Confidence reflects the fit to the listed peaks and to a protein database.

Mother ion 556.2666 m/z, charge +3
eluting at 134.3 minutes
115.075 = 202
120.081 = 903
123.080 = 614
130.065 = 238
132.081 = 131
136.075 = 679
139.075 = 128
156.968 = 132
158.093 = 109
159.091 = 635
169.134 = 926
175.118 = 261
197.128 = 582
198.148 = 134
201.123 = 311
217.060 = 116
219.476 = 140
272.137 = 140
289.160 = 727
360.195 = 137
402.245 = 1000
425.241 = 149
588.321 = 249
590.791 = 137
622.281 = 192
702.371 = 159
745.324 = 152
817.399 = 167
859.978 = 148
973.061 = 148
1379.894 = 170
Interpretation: IDPVYFDDNWLNR
Est. probability: 99%
Modified residues: none
Elemental formula: C77H107N19O23
Precursor mass error: -0.4 ppm
Share of listed intensity explained: 73%
Backbone bonds with an ion: 7 of 12
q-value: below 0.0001
Protein match: Protein Hook homolog 3 (Hook3, Q8BUK6)
Location: 48-60
Order not fixed by the main ion series: I1-V4, Y5-D7
Annotated peaks:
imm. F: 120.081
imm. Y: 136.075
y1-17: 158.093
imm. W: 159.091
internal PV-28: 169.134
y1: 175.118
internal PV: 197.128
a2: 201.123
y2-17: 272.137
y2: 289.160
y3: 402.245
b4: 425.241
y4: 588.321
internal PVYFD: 622.281
y5: 702.371
y6: 817.399

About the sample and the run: Derived from Mus musculus. Anti-Anks3 immunoprecipitation with Protein G magnetic beads; SDS-PAGE, 75 kDa band excised, in-gel reduction, alkylation and trypsin digestion; nanoACQUITY C18 nanoLC, Orbitrap HCD MS/MS, label-free quantitation, triplicate injections. Conditions of this sample: strain: Pkd1 flox/flox; Pax8rtTA; TetOCre; material: primary kidney cell culture; extract: anti-Anks3 immunoprecipitate, 75 kDa gel band. The enzyme used for digestion was trypsin. Recorded on Q Exactive Plus.